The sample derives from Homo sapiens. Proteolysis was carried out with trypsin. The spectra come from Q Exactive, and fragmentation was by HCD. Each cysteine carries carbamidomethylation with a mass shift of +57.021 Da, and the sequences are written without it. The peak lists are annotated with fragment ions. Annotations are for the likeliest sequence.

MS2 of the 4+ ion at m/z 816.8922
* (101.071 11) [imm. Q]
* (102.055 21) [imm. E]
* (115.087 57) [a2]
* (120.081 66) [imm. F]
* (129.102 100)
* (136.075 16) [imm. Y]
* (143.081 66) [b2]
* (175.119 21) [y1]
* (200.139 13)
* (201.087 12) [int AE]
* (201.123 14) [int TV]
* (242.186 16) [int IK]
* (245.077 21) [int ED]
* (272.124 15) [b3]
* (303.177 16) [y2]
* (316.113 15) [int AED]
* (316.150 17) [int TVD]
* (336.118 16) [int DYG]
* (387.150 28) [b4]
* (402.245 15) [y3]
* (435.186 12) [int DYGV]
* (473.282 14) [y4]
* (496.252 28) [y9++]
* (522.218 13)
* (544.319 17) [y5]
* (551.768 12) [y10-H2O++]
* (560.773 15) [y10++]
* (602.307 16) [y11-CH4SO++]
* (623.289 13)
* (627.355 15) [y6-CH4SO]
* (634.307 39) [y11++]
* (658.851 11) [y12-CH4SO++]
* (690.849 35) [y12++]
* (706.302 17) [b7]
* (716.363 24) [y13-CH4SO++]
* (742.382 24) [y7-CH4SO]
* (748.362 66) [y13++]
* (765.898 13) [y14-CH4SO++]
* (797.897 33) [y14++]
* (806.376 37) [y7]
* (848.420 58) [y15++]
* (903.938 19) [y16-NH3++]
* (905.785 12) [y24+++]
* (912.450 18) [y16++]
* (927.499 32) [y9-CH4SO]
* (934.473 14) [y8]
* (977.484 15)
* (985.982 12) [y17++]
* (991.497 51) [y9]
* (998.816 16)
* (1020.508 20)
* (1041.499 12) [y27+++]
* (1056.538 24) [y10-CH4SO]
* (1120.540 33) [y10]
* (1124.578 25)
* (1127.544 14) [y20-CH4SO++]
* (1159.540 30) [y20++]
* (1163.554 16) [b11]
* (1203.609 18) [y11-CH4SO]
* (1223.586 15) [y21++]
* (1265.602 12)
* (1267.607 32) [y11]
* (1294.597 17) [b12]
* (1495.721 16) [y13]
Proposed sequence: AAEDYGVIKTDMFQTVDLFEGKDM[+15.9949]AAVQR
Probability: 99%
Modified residues: oxidation on M24 | Intensity explained: 85% | Cleavages seen: 24 of 28 | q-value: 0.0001 | Protein match: Transgelin (TAGLN, Q01995) | Location: 100-128